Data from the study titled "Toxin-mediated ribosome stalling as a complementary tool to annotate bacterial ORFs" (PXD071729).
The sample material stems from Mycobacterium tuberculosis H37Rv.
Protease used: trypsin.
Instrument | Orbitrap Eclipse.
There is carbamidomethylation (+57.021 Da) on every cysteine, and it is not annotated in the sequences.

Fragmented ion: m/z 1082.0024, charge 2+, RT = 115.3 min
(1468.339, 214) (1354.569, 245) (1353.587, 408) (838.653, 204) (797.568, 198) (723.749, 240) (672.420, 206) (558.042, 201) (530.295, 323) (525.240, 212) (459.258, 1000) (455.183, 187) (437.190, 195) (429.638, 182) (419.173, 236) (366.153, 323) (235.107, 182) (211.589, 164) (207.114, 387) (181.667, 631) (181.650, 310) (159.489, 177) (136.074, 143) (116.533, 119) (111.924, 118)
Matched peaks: 459.258 y4, 530.295 y5, 1353.587 y12, 235.107 b2, 366.153 b3, 437.190 b4, 419.173 b4-H2O, 207.114 a2, 136.074 imm. Y
Candidate: SFMAFLIDAYTEDEAPNTK
Est. probability: 0.90
Theoretical neutral mass: 2161.9878 Da
Precursor mass error: +1.1 ppm
Intensity explained: 47%
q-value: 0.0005
Taxon: Mycobacterium tuberculosis